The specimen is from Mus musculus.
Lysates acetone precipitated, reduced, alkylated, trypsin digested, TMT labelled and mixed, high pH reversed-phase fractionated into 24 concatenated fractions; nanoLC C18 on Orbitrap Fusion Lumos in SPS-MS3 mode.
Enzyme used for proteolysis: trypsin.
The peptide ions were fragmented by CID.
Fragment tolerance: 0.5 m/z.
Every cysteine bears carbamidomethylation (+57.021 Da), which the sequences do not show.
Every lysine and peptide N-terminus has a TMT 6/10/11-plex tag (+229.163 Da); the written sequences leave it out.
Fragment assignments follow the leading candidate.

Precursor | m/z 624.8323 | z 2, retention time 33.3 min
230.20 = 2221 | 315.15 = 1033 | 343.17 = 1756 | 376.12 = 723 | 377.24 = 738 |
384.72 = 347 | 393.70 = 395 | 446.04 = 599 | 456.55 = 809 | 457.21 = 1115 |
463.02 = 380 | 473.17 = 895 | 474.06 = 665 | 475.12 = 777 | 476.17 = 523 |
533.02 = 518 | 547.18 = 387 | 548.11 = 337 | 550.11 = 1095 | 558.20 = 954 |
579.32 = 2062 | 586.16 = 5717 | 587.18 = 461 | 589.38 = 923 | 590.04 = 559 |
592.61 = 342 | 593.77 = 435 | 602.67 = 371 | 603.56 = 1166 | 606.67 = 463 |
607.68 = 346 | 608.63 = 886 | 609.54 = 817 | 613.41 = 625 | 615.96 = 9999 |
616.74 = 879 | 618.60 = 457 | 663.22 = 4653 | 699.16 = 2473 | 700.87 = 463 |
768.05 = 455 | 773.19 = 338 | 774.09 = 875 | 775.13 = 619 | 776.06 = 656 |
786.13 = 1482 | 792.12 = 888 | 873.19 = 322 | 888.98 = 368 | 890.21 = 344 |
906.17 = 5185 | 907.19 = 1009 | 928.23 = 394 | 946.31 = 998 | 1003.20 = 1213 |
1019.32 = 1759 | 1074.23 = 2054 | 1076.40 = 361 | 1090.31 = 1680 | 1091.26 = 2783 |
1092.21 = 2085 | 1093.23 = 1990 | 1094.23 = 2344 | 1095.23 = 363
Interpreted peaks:
- a1, 315.15
- b1, 343.17
- y4-NH3, 446.04
- b2, 457.21
- y4, 463.02
- y5-NH3, 533.02
- y5, 550.11
- a3, 558.20
- b3, 586.16
- b3 isotope, 587.18
- prec-H2O++, 615.96
- y6, 663.22
- b4, 699.16
- b5, 786.13
- y7, 792.12
- y8, 906.17
- y8 isotope, 907.19
- b6-H2O, 928.23
- b6, 946.31
- b7, 1003.20
- b8, 1074.23
Candidates:
* INEISCGAR [0.99]
Modified residues: only the fixed ones
Calculated mass: 1247.6495 Da
Backbone bonds with an ion: 8 of 8
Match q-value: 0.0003
Organism: Mus musculus
Measured neutral mass: 1247.650 Da
Residues whose order the peaks leave open: none